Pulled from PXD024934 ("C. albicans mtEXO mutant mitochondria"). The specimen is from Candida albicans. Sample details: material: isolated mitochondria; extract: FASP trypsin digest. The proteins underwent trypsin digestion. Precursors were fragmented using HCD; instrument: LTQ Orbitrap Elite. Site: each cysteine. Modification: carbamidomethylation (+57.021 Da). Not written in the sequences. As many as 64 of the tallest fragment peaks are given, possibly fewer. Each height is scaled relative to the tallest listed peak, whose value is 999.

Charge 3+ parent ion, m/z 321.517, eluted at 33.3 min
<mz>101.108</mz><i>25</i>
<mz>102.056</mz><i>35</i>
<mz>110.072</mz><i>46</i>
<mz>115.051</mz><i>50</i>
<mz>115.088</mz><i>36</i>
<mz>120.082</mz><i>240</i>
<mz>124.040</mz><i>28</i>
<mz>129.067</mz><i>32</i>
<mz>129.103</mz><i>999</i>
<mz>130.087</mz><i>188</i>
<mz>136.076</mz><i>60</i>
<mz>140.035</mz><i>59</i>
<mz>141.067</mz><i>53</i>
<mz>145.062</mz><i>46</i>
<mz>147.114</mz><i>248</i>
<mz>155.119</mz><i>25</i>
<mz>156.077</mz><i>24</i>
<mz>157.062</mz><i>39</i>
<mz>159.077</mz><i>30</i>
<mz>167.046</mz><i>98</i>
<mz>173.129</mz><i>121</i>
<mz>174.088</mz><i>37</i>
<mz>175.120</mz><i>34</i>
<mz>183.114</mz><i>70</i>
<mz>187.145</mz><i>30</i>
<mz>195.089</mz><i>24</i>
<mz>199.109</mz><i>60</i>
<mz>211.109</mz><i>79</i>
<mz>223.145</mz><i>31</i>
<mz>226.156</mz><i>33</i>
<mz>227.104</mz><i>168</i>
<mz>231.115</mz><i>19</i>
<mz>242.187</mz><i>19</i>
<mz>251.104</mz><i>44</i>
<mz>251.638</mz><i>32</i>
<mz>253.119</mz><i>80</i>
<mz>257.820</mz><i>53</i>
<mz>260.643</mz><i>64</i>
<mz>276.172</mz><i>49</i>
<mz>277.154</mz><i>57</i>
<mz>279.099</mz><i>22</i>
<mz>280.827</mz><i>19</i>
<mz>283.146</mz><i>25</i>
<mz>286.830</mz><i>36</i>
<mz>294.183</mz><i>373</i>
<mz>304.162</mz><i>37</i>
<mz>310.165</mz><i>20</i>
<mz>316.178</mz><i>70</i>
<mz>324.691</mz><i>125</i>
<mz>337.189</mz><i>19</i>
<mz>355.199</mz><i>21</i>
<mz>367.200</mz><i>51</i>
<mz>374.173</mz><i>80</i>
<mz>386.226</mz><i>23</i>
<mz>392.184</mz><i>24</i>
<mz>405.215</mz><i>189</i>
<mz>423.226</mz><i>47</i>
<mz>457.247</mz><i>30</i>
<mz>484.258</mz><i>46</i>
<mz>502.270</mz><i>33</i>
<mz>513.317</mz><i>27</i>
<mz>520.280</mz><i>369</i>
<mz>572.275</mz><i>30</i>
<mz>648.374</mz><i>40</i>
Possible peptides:
#1 NSLKPEFK 0.99
Modified residues: none | Calculated monoisotopic mass: 961.5233 Da | Bond coverage: 5 of 7 | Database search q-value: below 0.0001 | Residues the ladder does not order: N1-L3
Marked peaks: {"Imm-K": 101.108, "Imm-E": 102.056, "Imm-F": 120.082, "y1-H2O": 129.103, "y1-NH3": 130.087, "y1": 147.114, "a2": 174.088, "internal-PE-CO": 199.109, "internal-KP": 226.156, "internal-PE": 227.104, "internal-LK": 242.187, "y4-H2O++": 251.638, "y4++": 260.643, "y2-H2O": 276.172, "y2-NH3": 277.154, "y2": 294.183, "y5-NH3++": 316.178, "y5++": 324.691, "internal-KPE-H2O": 337.189, "internal-KPE": 355.199, "internal-PEF": 374.173, "y3-H2O": 405.215, "y3": 423.226, "y4-H2O": 502.270, "y4": 520.280, "y5": 648.374}